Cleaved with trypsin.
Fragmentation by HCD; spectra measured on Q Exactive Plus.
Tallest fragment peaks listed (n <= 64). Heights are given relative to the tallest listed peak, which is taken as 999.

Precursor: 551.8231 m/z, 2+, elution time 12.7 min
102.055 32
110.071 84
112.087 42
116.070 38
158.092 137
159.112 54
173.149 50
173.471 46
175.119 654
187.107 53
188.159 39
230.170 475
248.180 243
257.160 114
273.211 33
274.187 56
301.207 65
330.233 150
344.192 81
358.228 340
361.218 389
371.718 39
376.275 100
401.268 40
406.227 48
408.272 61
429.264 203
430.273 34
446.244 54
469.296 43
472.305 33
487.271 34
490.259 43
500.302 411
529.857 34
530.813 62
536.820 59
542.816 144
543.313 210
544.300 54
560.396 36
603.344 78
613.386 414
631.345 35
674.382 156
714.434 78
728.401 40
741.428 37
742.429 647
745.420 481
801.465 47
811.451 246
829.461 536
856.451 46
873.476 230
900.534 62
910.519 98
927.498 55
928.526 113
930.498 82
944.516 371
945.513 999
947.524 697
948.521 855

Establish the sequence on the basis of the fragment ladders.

Neutral precursor mass: 1101.632 Da, from m/z 551.8231 at charge 2+.

Reading from the C-terminal end, the y series starts at water plus a proton (19.018):
y1 175.119: +156.101 = R
y2 274.187: +99.068 = V
y3 361.218: +87.031 = S
y4 490.259: +129.041 = E
y5 603.344: +113.085 = L/I
y6 674.382: +71.038 = A
y7 745.420: +71.038 = A
Intact peptide (MH+) less the final y ion: 357.22 = Q with the terminal +229.16

From a start of one proton (1.007), the b ions read from the N-terminal end:
b1 358.228: +357.221 = Q with the terminal +229.16
b2 429.264: +71.036 = A
b3 500.302: +71.038 = A
b4 613.386: +113.084 = L/I
b5 742.429: +129.043 = E
b6 829.461: +87.032 = S
b7 928.526: +99.065 = V
Remainder from the last b ion to MH+ minus water: 156.10 = R

Record: peptide [TMT6plex]-QAALESVR, matched; mass 1101.635 Da, calculated. The masses do not tell L from I, so that choice is not read from the ladders.

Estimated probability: 99%
Fragment annotation:
imm. E	102.055
imm. R-NH3	112.087
y1-NH3	158.092
int. SV-CO	159.112
y1	175.119
int. SV	187.107
tag ion	230.170
y2-NH3	257.160
y2	274.187
a1	330.233
y3-NH3	344.192
b1	358.228
y3	361.218
a2	401.268
b2	429.264
a3	472.305
y4	490.259
b3	500.302
precursor-H2O++	542.816
precursor-NH3++	543.313
y5	603.344
b4	613.386
y6	674.382
a5	714.434
b5	742.429
y7	745.420
a6	801.465
b6-H2O	811.451
b6	829.461
a7	900.534
b7-H2O	910.519
b7	928.526